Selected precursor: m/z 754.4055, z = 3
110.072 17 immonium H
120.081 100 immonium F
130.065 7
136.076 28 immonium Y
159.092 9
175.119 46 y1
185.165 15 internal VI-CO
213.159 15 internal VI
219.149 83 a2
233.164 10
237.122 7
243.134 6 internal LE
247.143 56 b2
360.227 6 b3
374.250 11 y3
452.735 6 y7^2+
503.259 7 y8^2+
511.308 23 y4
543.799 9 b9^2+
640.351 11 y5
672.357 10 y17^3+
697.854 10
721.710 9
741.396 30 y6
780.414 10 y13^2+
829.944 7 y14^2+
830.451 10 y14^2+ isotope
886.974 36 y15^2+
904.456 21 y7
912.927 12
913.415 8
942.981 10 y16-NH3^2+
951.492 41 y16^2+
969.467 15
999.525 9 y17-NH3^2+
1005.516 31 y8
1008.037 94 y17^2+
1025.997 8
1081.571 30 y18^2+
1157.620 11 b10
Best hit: VFLENVIRDAVTYTEHAKR
Assignment confidence: 99%
PTMs: none
Formula: C101H161N29O30
Theoretical neutral mass: 2260.1964 Da
Intensity explained: 89%
Protein match: Histone H4 (H4C1, P62805)
Precursor neutral mass: 2260.195 Da
Residues whose order the peaks leave open: I7-D9, A17-K18

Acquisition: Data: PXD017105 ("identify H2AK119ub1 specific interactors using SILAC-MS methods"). Origin (species): Homo sapiens. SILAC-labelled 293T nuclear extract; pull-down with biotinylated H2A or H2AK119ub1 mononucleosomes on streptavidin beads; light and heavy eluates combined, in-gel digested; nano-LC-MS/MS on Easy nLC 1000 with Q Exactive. Sample conditions: strain: HEK293T; material: nuclear extract pull-down; extract: mononucleosome pull-down, in-gel digest; bait: H2AK119ub1 mononucleosome and unmodified H2A mononucleosome mixed. Proteolysis was carried out with trypsin. Acquisition: HCD on Q Exactive.